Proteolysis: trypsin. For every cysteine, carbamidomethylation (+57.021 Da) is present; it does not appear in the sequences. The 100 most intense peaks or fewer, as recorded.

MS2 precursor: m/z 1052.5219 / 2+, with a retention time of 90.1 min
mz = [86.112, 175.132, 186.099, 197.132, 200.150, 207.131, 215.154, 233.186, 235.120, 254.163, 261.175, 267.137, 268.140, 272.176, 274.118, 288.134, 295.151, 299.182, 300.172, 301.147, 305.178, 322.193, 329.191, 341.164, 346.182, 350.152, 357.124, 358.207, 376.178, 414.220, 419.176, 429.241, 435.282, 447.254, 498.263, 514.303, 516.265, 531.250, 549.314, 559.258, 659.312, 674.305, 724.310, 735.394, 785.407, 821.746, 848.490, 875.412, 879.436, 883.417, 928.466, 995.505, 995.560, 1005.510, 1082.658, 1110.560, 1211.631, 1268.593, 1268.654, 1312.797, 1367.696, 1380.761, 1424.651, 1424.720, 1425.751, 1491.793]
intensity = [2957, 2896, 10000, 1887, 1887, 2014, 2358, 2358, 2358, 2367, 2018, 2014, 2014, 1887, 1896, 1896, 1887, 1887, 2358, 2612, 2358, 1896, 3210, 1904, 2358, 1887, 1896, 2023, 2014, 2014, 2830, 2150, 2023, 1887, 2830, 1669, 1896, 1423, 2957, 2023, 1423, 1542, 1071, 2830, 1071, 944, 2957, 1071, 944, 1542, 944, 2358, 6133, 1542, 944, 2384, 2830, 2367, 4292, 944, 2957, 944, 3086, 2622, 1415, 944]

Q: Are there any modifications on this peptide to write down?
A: No reportable modification.

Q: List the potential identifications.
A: {"ANIFAYGVGTDFLWNLFR": 0.99}

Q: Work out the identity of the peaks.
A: 299.182 is b(3)+ | 322.193 is y(2)+ | 414.220 is internal LWN | 435.282 is y(3)+ | 549.314 is y(4)+ | 735.394 is y(5)+ | 785.407 is y(13)-H2O++ | 848.490 is y(6)+ | 875.412 is b(9)-H2O+ | 995.560 is y(7)+ | 1110.560 is y(8)+ | 1211.631 is y(9)+ | 1268.654 is y(10)+ | 1367.696 is y(11)+ | 1424.720 is y(12)+

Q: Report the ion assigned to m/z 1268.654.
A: Identity of m/z 1268.654: y(10)+ - the last 10 residues (GTDFLWNLFR), charge 1+.